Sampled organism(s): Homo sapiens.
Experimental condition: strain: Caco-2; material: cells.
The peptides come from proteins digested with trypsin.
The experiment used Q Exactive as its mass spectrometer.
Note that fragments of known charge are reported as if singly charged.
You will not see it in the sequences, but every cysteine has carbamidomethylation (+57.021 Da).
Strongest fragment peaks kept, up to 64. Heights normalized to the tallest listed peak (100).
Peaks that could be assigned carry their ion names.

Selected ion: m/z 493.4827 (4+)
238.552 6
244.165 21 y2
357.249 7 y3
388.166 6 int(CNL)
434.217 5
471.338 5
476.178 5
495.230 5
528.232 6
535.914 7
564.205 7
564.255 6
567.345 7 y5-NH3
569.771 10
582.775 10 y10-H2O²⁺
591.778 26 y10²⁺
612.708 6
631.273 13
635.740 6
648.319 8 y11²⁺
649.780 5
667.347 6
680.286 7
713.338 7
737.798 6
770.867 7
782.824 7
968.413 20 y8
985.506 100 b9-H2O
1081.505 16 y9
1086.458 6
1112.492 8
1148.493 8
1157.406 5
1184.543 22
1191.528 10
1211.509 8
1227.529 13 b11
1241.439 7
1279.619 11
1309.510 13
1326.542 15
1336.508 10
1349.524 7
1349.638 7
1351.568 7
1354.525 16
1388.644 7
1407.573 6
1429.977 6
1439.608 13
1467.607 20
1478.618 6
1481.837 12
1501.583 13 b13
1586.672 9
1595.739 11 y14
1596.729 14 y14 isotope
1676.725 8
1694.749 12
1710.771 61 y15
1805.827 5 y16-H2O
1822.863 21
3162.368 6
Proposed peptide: FLDGNELTLADCNLLPK plus a calcium ion in place of two protons (+37.947 Da), site not determined
Match probability: 90%
Protein: Chloride intracellular channel protein 1 (CLIC1, O00299)